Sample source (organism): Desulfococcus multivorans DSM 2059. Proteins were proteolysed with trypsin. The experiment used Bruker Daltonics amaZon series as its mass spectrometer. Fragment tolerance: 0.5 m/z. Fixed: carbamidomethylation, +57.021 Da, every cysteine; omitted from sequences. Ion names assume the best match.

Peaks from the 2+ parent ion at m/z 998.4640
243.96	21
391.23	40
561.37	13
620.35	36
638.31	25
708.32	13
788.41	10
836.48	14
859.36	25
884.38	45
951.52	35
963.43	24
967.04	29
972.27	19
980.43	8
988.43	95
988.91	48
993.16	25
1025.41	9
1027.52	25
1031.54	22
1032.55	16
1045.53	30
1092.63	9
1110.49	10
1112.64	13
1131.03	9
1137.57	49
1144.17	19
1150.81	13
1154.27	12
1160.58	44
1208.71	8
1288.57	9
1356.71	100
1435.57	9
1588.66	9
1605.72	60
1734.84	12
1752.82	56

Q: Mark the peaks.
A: y3 at 391.23 | y5 at 561.37 | y6 at 708.32 | y7 at 836.48 | y8 at 951.52 | y9 at 1137.57 | y10 at 1208.71 | b7 at 788.41 | b8 at 859.36 | b9 at 1045.53 | b10 at 1160.58 | b11 at 1288.57 | b12 at 1435.57 | b14 at 1605.72 | b15 at 1752.82 | b9-H2O at 1027.52 | b14-NH3 at 1588.66 | b15-H2O at 1734.84

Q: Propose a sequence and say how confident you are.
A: SGQIECLAWDQFGLFPK
How sure: secure

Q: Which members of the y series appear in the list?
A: y3, y5, y6, y7, y8, y9 and y10.

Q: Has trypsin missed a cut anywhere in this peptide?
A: No missed sites.